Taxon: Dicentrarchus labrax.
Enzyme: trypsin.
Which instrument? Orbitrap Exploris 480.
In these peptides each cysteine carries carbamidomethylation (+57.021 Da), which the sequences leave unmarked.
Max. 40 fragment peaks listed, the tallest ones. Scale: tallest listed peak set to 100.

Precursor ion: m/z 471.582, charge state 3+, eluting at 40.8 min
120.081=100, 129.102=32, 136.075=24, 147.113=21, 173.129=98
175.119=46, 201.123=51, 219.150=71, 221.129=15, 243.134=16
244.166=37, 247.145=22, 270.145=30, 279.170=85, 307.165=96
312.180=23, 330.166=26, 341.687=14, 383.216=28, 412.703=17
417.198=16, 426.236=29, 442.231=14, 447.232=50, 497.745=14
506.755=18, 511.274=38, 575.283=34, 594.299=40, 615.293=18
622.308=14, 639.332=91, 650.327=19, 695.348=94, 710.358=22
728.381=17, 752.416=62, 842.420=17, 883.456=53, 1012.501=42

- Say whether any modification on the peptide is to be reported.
  No.

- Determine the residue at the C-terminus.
  The residue is arginine (R).

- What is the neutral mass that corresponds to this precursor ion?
  1411.724 Da, the result of (m/z minus 1.00728) times 3.

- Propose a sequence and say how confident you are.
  {"LSSLEMIQQAHR": "very high"}

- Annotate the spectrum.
  173.13 (a2); 639.33 (y5); 752.42 (y6); 883.46 (y7); 201.12 (b2); 175.12 (y1); 1012.50 (y8); 511.27 (y4); 270.15 (b3-H2O); 383.22 (y3); 330.17 (internal-SLE); 312.18 (y2); 650.33 (y11 2+); 506.76 (y8 2+); 243.13 (internal-LE); 417.20 (internal-SSLE); 442.23 (y7 2+); 622.31 (y5-NH3); 497.75 (y8-H2O 2+)

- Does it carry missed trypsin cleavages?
  Missed cleavages: none.